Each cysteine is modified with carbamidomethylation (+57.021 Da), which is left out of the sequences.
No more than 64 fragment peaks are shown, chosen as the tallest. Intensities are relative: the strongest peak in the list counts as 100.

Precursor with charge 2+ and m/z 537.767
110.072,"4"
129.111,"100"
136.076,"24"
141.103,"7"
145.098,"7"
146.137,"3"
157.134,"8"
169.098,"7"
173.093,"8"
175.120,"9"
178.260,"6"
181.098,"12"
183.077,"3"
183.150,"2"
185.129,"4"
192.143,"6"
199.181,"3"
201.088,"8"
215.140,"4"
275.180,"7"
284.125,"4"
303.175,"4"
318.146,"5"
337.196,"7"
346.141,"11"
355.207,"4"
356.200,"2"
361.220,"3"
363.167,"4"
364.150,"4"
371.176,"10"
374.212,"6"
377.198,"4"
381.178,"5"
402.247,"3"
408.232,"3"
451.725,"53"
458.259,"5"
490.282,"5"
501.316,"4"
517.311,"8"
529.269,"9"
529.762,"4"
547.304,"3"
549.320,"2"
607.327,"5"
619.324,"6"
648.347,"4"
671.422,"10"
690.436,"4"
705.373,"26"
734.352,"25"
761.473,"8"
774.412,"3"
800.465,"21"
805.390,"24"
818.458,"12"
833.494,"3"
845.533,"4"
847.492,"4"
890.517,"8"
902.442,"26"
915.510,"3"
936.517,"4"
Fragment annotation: {"a2": 145.098, "b2": 173.093, "y1": 175.120, "internal PAD": 284.125, "y3": 377.198, "y8²⁺": 451.725, "y4": 490.282, "y5": 619.324, "y6": 734.352, "y7": 805.390, "y8": 902.442}
Candidate: ATPADELAMR, 99%
Formula: C44H75N13O16S
Calculated mass: 1073.5175 Da
Share of listed intensity explained: 28%
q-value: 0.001
Protein: Hemagglutinin protein (RHE_CH00555, Q2KCR3)
Organism: Rhizobium etli
Precursor neutral mass: 1073.519 Da

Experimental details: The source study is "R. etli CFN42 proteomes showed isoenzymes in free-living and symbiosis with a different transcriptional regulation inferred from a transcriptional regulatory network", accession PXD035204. The origin of the sample is Rhizobium etli CFN 42. The proteins were cleaved with trypsin. Peptides were fragmented with HCD and the spectra were recorded on LTQ.